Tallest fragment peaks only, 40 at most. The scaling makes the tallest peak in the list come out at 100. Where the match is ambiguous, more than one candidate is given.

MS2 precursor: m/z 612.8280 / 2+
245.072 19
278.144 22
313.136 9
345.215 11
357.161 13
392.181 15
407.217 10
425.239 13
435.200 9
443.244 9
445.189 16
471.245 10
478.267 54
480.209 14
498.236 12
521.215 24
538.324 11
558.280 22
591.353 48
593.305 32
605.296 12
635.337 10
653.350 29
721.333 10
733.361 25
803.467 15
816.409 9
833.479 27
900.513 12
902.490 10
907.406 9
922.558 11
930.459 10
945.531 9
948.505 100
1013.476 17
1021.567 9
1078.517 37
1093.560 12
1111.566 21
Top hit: LYDEIISLMK
Est. probability: 99%
Modifications: none | Chemical formula: C56H93N11O17S | Theoretical neutral mass: 1223.6472 Da | Precursor mass error: -4.7 ppm | Share of listed intensity explained: 39% | Backbone bonds with an ion: 5 of 9 | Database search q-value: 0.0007 | Neutral mass: 1223.641 Da | Order taken from the database: E4-I5, S7-K10
Peak labels:
392.181 → b3+
471.245 → internal-DEII
478.267 → y4+
591.353 → y5+
816.409 → b7-H2O+
833.479 → y7+
948.505 → y8+
1093.560 → y9-H2O+
1111.566 → y9+

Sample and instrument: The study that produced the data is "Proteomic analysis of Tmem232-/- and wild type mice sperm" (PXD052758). The material is from Mus musculus. Sample details: material: sperm from caudal epididymis; time: 8 weeks old; multiplexed genotypes: Tmem232 knockout and wild type. The sample was digested using trypsin. Note that the instrument was timsTOF Pro. Where isotope peaks gave a fragment's charge, it was converted to its singly charged m/z.